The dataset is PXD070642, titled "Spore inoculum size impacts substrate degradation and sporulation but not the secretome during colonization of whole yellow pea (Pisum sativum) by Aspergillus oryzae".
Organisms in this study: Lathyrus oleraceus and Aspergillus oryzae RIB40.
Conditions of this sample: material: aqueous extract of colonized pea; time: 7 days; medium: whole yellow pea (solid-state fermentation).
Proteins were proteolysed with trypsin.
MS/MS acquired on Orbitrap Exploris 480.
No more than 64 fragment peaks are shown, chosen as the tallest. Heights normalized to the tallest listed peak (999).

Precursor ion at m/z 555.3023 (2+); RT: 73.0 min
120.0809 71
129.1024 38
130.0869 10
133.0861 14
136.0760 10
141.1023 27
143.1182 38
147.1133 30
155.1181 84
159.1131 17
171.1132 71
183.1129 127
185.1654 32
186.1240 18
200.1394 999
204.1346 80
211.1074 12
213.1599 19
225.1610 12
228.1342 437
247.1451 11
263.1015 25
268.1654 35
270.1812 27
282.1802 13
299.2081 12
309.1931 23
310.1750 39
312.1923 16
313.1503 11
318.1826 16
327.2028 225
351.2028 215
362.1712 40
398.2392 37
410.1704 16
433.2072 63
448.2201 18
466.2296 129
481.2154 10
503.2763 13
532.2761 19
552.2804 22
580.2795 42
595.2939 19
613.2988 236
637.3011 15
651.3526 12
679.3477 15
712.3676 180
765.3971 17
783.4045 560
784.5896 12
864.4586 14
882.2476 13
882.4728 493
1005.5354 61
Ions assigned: y_1 +K 147.1133, y_2 +G 204.1346, y_3 +F 351.2028, y_4 +D 466.2296, y_5 +F 613.2988, y_6 +V 712.3676, y_7 +A 783.4045, y_8 +V 882.4728, b_2 +NL 228.1342, b_3 +V 327.2028, b_4 +A 398.2392, y_1-H2O 129.1024, y_1-NH3 130.0869, y_2-H2O 186.1240, y_4-H2O 448.2201, y_5-H2O 595.2939, y_7-H2O 765.3971, y_8-H2O 864.4586, b_2-NH3 211.1074, b_3-H2O 309.1931, b_3-NH3 310.1750, a_2 200.1394, a_3 299.2081, int VA-CO 143.1182, int VA 171.1132, int LV-CO 185.1654, int LV 213.1599, int VF 247.1451, int FD 263.1015, int VAV 270.1812, int AVF 318.1826, int VFD 362.1712, int FDF 410.1704, int AVFD 433.2072, imm(F) 120.0809
Top candidate: NLVAVFDFGK
Est. probability: 99%
Mods: none
Chemical formula: C53H80N12O14
Monoisotopic mass: 1108.5917 Da
Error: -1.5 ppm
Bonds covered: 8 of 9
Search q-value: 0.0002
Protein match: DNA, SC010 (AO090010000644, Q2TWA0)
Residues: 394-403
Organism: Aspergillus oryzae
Measured neutral mass: 1108.590 Da
Order not fixed by the main ion series: N1-L2